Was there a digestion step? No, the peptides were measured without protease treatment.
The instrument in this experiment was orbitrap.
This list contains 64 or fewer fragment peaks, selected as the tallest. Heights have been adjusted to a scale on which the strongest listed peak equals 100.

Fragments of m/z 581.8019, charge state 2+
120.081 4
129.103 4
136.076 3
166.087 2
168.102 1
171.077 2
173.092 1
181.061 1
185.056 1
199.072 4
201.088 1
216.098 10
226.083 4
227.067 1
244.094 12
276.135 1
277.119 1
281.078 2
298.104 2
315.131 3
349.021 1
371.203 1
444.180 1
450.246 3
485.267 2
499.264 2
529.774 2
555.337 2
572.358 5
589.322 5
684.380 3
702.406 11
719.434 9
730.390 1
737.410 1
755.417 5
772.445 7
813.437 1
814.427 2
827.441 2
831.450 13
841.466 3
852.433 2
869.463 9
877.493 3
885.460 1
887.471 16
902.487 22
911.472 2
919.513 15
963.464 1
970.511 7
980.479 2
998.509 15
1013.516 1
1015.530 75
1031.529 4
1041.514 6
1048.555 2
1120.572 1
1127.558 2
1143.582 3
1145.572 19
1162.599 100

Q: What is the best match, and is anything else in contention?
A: NEAELRRQF
How sure: 99%
Lower-ranked matches: none close

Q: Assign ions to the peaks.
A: precursor at 1162.60, y7-NH3 at 902.49, y7 at 919.51, y6-NH3 at 831.45, b2 at 244.09, y5-NH3 at 702.41, a2 at 216.10, b7 at 869.46, y5 at 719.43, y4-NH3 at 589.32, b2-H2O at 226.08, y8-NH3 at 1031.53, Imm-F at 120.08, y3 at 450.25, b3 at 315.13, a7 at 841.47, b7-NH3 at 852.43, internal ELRR at 555.34, y8 at 1048.56, y1 at 166.09, b8++ at 499.26, b3-NH3 at 298.10, y2-H2O at 276.14, y2-NH3 at 277.12, b2-NH3 at 227.07

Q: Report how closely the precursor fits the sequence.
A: From the calculated m/z, 581.8018, an error of +0.2 ppm follows.

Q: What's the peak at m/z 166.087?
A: m/z 166.087 corresponds to y1, i.e. the last residue (F), charge 1+.

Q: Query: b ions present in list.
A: b2, b3, b7 and b8.

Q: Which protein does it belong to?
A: Myomegalin (PDE4DIP, Q5VU43), residues 83 to 91.